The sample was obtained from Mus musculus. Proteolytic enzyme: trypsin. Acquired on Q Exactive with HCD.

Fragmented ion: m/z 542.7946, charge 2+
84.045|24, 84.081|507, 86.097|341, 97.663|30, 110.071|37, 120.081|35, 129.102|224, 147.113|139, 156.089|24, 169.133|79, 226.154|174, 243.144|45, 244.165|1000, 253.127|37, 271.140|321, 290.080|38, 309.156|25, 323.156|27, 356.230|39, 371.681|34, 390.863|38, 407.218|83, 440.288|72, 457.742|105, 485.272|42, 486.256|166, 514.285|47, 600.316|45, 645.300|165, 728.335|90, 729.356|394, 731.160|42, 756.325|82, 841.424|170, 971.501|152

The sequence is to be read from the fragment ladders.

With a charge of 2+, the precursor at m/z 542.7946 amounts to 1083.575 Da as a neutral molecule.

y series read C-terminus first; origin at water plus a proton (19.018):
y1 147.113: +128.095 = K
y2 244.165: +97.052 = P
y4 440.288: +196.123 = a gap that fits P + V (order open)
y5 600.316: +160.028 = C(+57.02)
y6 729.356: +129.040 = E
y? 971.501: +242.145 = a gap that fits E + L/I, or K + N (order open)
Step from the final y ion to the whole peptide (MH+): 113.08 = L/I

The b ions, taken from the N-terminus, build up from a proton (1.007):
b? 356.230: +355.223 = a gap (residues unknown)
b? 485.272: +129.042 = E
b? 645.300: +160.028 = C(+57.02)
b? 841.424: +196.124 = a gap that fits P + V (order open)
MH+ - H2O - last b ion: 225.15 = a gap that fits K + P (order open)

That gives L{242.145}EC(+57.02){196.124}PK; these steps do not settle the rest. I and L are not distinguished.

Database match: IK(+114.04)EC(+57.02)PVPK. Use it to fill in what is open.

K(+114.04) accounts for the 242.145 gap (calc. 242.138).
PV accounts for the 196.124 gap (calc. 196.121).
Total: 1083.575 Da calculated, 1083.575 Da from the precursor.

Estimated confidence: 0.99
Fragment assignments: {"147.113": "y1", "244.165": "y2", "440.288": "y4", "600.316": "y5", "729.356": "y6", "971.501": "y7", "486.256": "y7++", "356.230": "b2", "485.272": "b3", "645.300": "b4", "323.156": "b4++", "371.681": "b5++", "841.424": "b6", "129.102": "y1-H2O", "226.154": "y2-H2O", "290.080": "internal-EC(+57.02)", "84.045": "Imm-E-H2O", "84.081": "Imm-K-NH3", "86.097": "Imm-L/I"}